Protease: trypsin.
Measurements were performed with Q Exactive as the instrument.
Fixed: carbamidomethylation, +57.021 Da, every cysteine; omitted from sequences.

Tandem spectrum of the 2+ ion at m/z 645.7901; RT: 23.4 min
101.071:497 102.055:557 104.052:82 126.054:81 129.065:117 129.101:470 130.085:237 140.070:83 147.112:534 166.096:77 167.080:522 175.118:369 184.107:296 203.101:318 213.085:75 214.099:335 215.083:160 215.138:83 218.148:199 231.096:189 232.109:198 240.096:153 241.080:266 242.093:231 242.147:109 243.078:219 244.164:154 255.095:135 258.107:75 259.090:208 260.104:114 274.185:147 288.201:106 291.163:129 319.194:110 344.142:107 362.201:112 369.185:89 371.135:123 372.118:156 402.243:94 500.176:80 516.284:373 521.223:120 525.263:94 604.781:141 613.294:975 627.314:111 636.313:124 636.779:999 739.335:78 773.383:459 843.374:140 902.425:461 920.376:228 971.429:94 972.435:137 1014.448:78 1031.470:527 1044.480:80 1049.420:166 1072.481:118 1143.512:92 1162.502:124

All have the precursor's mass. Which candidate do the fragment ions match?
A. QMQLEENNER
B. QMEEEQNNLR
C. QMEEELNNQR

Answer: B
Per candidate, the matched b and y ions number 4 for A, 9 for B and 6 for C.

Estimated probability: 99%
Labelled peaks: a1 = 101.071, immonium E = 102.055, immonium M = 104.052, y1 = 175.118, a2 = 232.109, b2-H2O = 242.093, b2-NH3 = 243.078, b2 = 260.104, y2 = 288.201, b3-H2O = 371.135, b3-NH3 = 372.118, y3 = 402.243, b4-H2O = 500.176, y4 = 516.284, y5-NH3 = 627.314, p-H2O(2+) = 636.779, y6 = 773.383, y7 = 902.425, y8-NH3 = 1014.448, y8 = 1031.470, y9 = 1162.502